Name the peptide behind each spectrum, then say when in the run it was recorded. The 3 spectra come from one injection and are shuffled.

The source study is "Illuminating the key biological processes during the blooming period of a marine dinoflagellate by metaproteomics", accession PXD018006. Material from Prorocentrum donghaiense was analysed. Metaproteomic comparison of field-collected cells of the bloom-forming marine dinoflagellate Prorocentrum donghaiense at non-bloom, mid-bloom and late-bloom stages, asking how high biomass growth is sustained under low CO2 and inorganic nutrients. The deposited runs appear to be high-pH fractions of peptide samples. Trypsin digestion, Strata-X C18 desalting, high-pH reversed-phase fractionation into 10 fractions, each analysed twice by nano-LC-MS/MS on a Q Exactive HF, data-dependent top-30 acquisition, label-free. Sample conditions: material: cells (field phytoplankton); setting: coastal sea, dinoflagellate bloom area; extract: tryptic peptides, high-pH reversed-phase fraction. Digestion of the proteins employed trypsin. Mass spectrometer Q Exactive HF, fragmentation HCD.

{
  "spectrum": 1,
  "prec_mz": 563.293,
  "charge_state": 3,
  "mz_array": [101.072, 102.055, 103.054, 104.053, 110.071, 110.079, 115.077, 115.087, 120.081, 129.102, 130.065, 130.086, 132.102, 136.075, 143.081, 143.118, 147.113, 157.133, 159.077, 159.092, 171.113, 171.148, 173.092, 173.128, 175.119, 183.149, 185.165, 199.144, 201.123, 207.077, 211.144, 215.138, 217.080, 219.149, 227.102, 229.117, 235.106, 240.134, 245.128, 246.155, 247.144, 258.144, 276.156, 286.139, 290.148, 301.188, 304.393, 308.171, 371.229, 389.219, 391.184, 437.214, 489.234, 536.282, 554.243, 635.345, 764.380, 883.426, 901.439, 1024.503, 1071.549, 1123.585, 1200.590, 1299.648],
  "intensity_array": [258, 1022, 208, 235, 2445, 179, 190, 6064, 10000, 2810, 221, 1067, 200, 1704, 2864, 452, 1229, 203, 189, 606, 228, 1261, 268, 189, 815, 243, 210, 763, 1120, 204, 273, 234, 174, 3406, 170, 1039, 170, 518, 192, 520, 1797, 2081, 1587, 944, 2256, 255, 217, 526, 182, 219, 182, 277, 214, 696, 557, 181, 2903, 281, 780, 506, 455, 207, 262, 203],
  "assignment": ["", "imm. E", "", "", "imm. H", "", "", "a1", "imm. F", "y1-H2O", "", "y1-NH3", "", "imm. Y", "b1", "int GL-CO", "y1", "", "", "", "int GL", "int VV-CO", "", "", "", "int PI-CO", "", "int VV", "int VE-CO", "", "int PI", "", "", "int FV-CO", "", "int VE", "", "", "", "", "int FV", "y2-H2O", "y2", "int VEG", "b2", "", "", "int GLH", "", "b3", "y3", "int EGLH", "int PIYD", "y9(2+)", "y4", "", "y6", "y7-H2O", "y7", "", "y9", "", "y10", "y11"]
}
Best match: [Carbamyl]-VFVVEGLHPIYDEK
Posterior probability: 85%
Runners-up: none of these (15%)
Eluted at 51.0 min

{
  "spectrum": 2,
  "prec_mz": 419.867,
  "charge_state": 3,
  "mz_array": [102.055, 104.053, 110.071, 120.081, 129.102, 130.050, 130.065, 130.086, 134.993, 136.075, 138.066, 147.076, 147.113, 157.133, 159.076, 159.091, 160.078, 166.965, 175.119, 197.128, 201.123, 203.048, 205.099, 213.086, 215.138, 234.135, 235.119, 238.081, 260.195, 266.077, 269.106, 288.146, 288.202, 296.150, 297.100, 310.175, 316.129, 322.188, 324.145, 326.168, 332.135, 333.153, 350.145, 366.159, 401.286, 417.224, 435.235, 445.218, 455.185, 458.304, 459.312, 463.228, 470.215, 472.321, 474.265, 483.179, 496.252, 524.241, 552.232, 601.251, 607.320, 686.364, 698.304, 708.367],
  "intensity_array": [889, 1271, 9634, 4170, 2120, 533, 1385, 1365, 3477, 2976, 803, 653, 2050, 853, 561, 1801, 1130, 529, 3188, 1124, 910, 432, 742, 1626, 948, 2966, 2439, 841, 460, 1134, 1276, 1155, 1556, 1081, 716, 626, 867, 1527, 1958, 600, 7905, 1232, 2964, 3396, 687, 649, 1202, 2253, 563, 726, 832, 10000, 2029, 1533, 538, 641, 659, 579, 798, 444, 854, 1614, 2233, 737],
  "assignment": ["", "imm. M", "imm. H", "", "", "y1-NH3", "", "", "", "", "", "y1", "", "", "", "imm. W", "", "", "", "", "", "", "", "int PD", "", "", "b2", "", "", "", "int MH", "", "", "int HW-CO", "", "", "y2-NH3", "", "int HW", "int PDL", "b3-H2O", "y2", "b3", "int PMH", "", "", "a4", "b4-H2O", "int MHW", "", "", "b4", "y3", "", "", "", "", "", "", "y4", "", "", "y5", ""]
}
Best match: HPDLPPMHWQ
Posterior probability: 99%
Runners-up: none found
Eluted at 31.7 min

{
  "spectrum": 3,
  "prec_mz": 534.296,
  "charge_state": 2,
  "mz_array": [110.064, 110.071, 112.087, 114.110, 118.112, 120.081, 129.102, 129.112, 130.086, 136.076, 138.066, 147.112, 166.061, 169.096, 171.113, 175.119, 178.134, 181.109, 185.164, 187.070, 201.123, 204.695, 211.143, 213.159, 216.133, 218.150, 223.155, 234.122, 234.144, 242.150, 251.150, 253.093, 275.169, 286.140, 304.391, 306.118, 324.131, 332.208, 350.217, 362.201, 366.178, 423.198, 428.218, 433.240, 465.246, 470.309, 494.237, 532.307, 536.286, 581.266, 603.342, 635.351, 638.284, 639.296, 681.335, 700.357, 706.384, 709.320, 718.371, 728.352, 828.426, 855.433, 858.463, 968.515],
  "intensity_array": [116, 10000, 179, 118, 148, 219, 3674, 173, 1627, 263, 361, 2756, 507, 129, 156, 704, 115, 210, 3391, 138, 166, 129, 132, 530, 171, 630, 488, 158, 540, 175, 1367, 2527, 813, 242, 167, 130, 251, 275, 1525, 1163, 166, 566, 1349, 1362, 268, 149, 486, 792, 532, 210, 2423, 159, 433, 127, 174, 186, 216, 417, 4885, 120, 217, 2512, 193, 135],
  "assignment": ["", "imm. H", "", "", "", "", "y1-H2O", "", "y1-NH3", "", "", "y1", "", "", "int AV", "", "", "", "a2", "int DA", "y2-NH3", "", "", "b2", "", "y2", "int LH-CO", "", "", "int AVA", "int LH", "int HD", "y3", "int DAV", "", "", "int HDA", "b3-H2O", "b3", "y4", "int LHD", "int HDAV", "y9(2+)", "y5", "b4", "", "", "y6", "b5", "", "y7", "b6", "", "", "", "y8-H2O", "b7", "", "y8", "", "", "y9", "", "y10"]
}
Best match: VLHDAVASGAK
Posterior probability: 99%
Runners-up: none found
Eluted at 13.2 min